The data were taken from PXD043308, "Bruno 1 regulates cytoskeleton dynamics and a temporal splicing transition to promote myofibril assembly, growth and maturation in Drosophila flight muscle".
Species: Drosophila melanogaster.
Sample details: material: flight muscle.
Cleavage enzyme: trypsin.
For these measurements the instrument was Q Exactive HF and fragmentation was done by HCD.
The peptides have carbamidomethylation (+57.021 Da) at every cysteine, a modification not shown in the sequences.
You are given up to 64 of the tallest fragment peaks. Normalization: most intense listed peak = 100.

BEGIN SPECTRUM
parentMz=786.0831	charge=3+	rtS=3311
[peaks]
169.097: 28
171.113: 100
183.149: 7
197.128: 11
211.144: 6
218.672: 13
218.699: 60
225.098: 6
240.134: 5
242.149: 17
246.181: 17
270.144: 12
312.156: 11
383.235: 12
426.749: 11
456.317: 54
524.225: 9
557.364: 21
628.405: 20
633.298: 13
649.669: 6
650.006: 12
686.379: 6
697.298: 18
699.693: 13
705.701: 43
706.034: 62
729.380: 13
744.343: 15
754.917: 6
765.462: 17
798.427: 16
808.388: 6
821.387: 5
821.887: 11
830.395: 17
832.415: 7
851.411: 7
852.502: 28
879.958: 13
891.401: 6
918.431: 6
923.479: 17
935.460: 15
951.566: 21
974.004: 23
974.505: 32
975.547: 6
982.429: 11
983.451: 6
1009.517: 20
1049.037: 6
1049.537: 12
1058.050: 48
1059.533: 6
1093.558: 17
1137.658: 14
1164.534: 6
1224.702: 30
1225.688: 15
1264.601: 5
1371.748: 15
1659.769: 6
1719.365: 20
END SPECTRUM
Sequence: VAAPATSYSHFSSVVSHATPIVK
Reliability: very strong, 99%
Mods: none | Calculated monoisotopic mass: 2355.2223 Da | Precursor error: +2.2 ppm | Explained intensity: 71% | Backbone bonds with an ion: 18 of 22 | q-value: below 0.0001 | Residues the ladder does not order: V1-A2, S13-V14, P20-I21, V22-K23
Fragment annotation:
169.097,int AP
171.113,b2
183.149,int PI-CO
211.144,int PI
225.098,int SH
240.134,int AAP
242.149,b3
246.181,y2
270.144,int PAT
383.235,y7++
426.749,y8++
456.317,y4
557.364,y5
628.405,y6
686.379,y13++
705.701,y20+++
706.034,y20+++ isotope
729.380,y21+++
754.917,y14++
765.462,y7
798.427,y15++
830.395,b9-H2O
852.502,y8
879.958,y16++
923.479,y17++
951.566,y9
974.004,y18++
974.505,y18++ isotope
1009.517,y19++
1049.037,y20-H2O++
1049.537,y20-NH3++
1058.050,y20++
1093.558,y21++
1137.658,y11
1224.702,y12
1371.748,y13